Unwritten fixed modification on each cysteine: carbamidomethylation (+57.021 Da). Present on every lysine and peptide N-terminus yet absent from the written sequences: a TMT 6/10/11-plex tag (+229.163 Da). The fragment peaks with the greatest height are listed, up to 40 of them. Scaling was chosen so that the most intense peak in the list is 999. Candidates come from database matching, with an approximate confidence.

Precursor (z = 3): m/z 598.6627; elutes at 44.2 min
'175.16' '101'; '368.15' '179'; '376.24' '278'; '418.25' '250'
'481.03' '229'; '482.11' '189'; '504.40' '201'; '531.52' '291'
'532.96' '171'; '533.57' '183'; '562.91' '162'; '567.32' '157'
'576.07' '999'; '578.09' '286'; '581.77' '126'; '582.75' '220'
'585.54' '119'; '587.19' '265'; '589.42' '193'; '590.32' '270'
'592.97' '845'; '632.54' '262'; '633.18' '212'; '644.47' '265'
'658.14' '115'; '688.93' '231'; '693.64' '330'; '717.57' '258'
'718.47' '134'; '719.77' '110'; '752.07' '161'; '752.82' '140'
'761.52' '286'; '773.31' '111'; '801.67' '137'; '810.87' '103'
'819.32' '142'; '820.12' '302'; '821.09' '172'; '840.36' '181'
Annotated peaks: y(1) at 175.16 | y(4) at 418.25 | y(5) at 531.52 | y(6) at 644.47 | y(7) at 773.31 | b(8)(2+) at 576.07 | b(9)(2+) at 632.54 | b(10)(2+) at 688.93 | b(13)(2+) at 810.87 | b(3)-NH3 at 589.42 | b(12)-H2O(2+) at 752.07 | b(13)-H2O(2+) at 801.67 | b(11)(2+) or b(4)-H2O at 717.57 | prec-H2O(3+) at 592.97
Potential peptides:
1. GRYEASQELLGSVR (confident, 99%)
Formula: C74[13C]4H129N22[15N]O25
Calculated monoisotopic mass: 1792.9635 Da
Precursor mass error: +1.6 ppm
Matched intensity: 45%
Cleavages seen: 5 of 13
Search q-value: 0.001
Neutral mass: 1792.966 Da
Residues whose order the peaks leave open: G1-Q7, G11-V13

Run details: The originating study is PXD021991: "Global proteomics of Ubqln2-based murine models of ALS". Organisms in this study: Homo sapiens and Mus musculus. The sample: material: hippocampus; tmt channels: Ubqln2 knockout and wild type littermates mixed; method: TMT10-plex SPS-MS3, Orbitrap Fusion; fraction: 2. Enzymatic digestion was performed using trypsin. Fragmentation was done with CID. Fragment m/z values are accurate only to about 0.5.